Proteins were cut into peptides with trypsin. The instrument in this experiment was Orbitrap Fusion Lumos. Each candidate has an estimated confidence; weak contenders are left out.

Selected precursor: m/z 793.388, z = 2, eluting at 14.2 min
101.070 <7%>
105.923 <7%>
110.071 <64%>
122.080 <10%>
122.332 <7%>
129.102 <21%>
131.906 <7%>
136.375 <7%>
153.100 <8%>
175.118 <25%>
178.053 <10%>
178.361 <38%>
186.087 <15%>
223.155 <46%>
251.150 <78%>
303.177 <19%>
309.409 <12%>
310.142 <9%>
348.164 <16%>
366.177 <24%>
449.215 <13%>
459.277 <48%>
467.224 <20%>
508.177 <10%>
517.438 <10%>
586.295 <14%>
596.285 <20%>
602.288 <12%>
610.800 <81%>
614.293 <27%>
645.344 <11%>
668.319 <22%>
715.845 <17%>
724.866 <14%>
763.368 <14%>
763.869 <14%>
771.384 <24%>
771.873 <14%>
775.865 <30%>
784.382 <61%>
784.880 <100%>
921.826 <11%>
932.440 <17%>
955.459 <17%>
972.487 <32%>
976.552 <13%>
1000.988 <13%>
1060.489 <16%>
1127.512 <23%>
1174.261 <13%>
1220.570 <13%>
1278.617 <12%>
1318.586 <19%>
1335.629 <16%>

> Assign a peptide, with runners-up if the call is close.
HLDTFPTEADRQR
Conf.: firm

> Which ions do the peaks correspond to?
Q immonium at 101.070 | H immonium at 110.071 | y1 at 175.118 | a2 at 223.155 | b2 at 251.150 | y2 at 303.177 | b3-H2O at 348.164 | b3 at 366.177 | b4-H2O at 449.215 | y3 at 459.277 | b4 at 467.224 | a5 at 586.295 | b5-H2O at 596.285 | y10-NH3^2+ at 602.288 | y10^2+ at 610.800 | b5 at 614.293 | y5 at 645.344 | y11^2+ at 668.319 | y12-H2O^2+ at 715.845 | y12^2+ at 724.866 | parent-H2O^2+ at 784.382 | parent-NH3^2+ at 784.880 | y8-NH3 at 955.459 | y8 at 972.487 | b10 at 1127.512 | y11-NH3 at 1318.586 | y11 at 1335.629